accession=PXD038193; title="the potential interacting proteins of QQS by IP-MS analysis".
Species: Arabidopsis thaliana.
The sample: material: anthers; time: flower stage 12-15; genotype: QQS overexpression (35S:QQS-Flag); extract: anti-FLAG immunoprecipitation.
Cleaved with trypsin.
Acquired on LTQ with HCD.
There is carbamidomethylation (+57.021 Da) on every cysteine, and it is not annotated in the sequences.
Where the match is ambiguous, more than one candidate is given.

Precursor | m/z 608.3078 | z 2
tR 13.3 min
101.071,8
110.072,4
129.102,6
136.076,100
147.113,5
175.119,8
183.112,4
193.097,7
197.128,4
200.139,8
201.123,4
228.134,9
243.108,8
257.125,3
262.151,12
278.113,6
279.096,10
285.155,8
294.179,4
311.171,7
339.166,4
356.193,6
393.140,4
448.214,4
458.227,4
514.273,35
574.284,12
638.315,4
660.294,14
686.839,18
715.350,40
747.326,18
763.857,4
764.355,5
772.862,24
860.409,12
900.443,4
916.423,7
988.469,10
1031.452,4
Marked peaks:
y1 +R	175.119
y2 +S	262.151
y4 +AD	448.214
y6 +PD	660.294
y7 +S	747.326
y8 +L	860.409
y10 +GA	988.469
b2 +IN	228.134
b3 +G	285.155
b4 +A	356.193
b4-NH3	339.166
a2	200.139
NGA internal	243.108
Proposed sequence: INGALSPDADSR, fairly confident, 90%
Modified residues: none; Chemical formula: C49H82N16O20; Theoretical neutral mass: 1214.5891 Da; Precursor mass error: +9.8 ppm; Share of listed intensity explained: 26%; Residues whose order the peaks leave open: I1-N2, P7-D8, A9-D10